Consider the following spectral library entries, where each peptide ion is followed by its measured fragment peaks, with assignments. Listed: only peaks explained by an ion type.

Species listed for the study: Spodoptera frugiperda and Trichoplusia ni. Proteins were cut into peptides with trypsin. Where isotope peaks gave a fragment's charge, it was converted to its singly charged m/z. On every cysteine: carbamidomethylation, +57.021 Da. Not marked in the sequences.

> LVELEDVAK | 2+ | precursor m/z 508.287
129.102:0.194 (y1-18);
130.086:0.088 (y1-17);
147.113:0.177 (y1);
185.165:1.000 (a2);
187.108:0.041 (internal-DV-28);
200.139:0.057 (y2-18);
201.123:0.083 (y2-17);
213.160:0.215 (b2);
215.103:0.024 (internal-DV);
215.139:0.083 (internal-EL-28);
218.150:0.176 (y2);
225.123:0.072 (internal-EL-18);
229.118:0.070 (internal-VE);
243.134:0.090 (internal-EL);
245.076:0.104 (internal-ED);
317.218:0.139 (y3);
342.202:0.044 (b3);
344.145:0.059 (internal-EDV);
354.166:0.060 (internal-ELE-18);
358.161:0.089 (internal-LED);
372.177:0.031 (internal-ELE);
432.245:0.108 (y4);
457.229:0.024 (internal-LEDV);
487.203:0.111 (internal-ELED);
543.277:0.022 (y5-18);
561.288:0.094 (y5);
674.372:0.143 (y6);
785.404:0.097 (y7-18);
803.414:0.305 (y7);
902.482:0.078 (y8)
Confidence: 0.90
Other contenders: LVEIEDVAK (0.10)

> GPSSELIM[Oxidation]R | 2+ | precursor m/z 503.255
127.087:1.000 (a2);
155.082:0.622 (b2);
158.092:0.174 (y1-17);
175.120:0.825 (y1);
371.240:0.135 (y3-64);
435.238:0.131 (y3);
484.327:0.275 (y4-64);
548.323:0.196 (y4);
613.368:0.170 (y5-64);
700.398:0.435 (y6-64);
764.396:0.178 (y6);
787.431:0.799 (y7-64);
851.429:0.303 (y7)
Confidence: 0.98